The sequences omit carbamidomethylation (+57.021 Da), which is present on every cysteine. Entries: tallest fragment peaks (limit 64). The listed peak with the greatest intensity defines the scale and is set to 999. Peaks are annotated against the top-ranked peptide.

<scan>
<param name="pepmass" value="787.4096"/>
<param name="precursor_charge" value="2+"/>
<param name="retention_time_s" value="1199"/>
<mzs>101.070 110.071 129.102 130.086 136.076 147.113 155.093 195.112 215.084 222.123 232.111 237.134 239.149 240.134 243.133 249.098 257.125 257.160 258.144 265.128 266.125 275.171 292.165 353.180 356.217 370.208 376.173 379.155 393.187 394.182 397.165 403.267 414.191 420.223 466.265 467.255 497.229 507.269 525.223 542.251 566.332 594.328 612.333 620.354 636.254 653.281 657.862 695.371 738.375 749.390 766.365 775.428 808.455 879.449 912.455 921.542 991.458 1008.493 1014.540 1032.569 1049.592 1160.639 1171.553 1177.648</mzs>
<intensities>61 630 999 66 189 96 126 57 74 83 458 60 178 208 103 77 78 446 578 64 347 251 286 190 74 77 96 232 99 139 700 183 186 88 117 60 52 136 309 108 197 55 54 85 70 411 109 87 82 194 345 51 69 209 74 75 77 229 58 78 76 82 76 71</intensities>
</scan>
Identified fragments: [(147.113, "y1"), (275.171, "y2"), (403.267, "y3"), (566.332, "y4"), (695.371, "y5"), (808.455, "y6"), (921.542, "y7"), (1049.592, "y8"), (1177.648, "y9"), (657.862, "y10 2+"), (397.165, "b3"), (525.223, "b4"), (653.281, "b5"), (766.365, "b6"), (879.449, "b7"), (1008.493, "b8"), (1171.553, "b9"), (129.102, "y1-H2O"), (130.086, "y1-NH3"), (257.160, "y2-H2O"), (258.144, "y2-NH3"), (1032.569, "y8-NH3"), (1160.639, "y9-NH3"), (379.155, "b3-H2O"), (636.254, "b5-NH3"), (991.458, "b8-NH3"), (232.111, "a2"), (497.229, "a4"), (738.375, "a6"), (237.134, "internal VH"), (243.133, "internal LE"), (257.125, "internal QQ"), (266.125, "internal HQ"), (292.165, "internal YK"), (356.217, "internal LLE"), (370.208, "internal QQL"), (394.182, "internal HQQ"), (420.223, "internal YKQ"), (507.269, "internal HQQL"), (101.070, "Q immonium"), (110.071, "H immonium"), (136.076, "Y immonium")]
Sequence: CVHQQLLEYKQK, 99%
PTMs: only the fixed ones
Calculated mass: 1572.8082 Da
Precursor mass error: -2.3 ppm
Backbone bonds with an ion: 10 of 11
Observed mass: 1572.805 Da
Order taken from the database: C1-V2

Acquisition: The fragments were produced by HCD. Sample: chemically synthesised peptides.